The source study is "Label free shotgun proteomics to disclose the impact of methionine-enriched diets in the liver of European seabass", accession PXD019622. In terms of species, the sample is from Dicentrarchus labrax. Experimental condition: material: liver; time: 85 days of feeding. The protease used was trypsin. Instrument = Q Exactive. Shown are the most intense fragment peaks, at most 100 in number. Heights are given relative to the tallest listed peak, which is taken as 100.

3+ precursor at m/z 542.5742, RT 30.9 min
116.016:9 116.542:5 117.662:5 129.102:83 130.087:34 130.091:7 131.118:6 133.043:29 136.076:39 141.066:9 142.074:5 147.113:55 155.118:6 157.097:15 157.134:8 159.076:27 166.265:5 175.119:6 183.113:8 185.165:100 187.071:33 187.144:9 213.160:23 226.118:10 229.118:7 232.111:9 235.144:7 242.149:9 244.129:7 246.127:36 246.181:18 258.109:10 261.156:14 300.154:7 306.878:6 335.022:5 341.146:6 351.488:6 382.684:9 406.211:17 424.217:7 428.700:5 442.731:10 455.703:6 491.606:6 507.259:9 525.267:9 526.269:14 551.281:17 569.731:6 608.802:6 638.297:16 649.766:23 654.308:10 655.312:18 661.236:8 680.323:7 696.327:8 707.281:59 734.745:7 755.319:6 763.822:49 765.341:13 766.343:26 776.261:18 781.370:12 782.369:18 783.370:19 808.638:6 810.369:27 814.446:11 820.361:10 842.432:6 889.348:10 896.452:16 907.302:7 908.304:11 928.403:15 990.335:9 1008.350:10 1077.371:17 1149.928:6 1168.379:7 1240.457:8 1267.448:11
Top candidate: VLDNC(+57.02)RDDMTC(+57.02)VK - secure, 99%
Modifications: carbamidomethylation on C5 and carbamidomethylation on C11
Molecular formula: C63H108N20O24S3
Monoisotopic mass: 1624.7007 Da
Intensity explained: 40%
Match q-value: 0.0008
Protein match: Aldehyde dehydrogenase 9 family, member A1a, tandem duplicate 2 (LOC127350611, A0A8P4JYZ5)
Location: 429-441
Species: Dicentrarchus labrax
Precursor neutral mass: 1624.701 Da
Specificity: one end was not made by the enzyme
Residues whose order the peaks leave open: N4-D8
Assigned peaks: a2 (185.165); y1-18 (129.102); y11(2+) (707.281); y1 (147.113); y12(2+) (763.822); y1-17 (130.087); Imm-C(cam) (133.043); b2 (213.160); y10(2+) (649.766); y2 (246.181); y3 (406.211); y5 (638.297); y4 (507.259); b4-18 (424.217)